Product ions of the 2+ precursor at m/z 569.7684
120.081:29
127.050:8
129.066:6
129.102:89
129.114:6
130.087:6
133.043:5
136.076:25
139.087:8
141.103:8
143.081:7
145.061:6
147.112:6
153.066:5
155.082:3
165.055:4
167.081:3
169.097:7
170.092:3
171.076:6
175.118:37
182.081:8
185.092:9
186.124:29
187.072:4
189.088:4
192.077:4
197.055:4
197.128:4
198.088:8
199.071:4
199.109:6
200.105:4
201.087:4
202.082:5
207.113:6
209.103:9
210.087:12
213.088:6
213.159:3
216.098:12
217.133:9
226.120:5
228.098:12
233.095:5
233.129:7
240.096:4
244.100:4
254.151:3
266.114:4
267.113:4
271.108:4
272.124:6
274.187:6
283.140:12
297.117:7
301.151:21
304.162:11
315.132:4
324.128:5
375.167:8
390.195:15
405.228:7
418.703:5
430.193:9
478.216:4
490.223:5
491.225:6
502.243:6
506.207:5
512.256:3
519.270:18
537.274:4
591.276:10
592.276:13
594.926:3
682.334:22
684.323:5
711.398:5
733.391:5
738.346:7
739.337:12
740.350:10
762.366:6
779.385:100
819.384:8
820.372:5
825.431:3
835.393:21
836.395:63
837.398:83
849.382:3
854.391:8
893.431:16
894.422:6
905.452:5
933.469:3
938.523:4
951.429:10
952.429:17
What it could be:
  GSTNPYNMVR 0.99
Calculated mass: 1137.5237 Da; Intensity explained: 27%; Source protein: Small ribosomal subunit protein uS5 (rpsE, Q1LI54); Protein positions: 135-144; Cleavage: one end was not made by the enzyme
Assignments:
mz,ion
175.12,y1
274.19,y2
405.23,y3
519.27,y4
682.33,y5
779.39,y6
390.20,y6²⁺
893.43,y7
145.06,b2
502.24,y4-NH3
762.37,y6-NH3
127.05,b2-H2O
228.10,b3-H2O
375.17,internal-NPY
506.21,internal-PYNM
129.11,Imm-R
136.08,Imm-Y

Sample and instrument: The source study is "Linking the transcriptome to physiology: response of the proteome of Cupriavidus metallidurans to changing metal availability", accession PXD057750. Taxonomy: Cupriavidus metallidurans CH34. Sample details: medium: Tris-buffered mineral salt medium with sodium gluconate. Peptides were generated by digestion with trypsin. Instrument: Orbitrap Exploris 480 (fragmentation by HCD).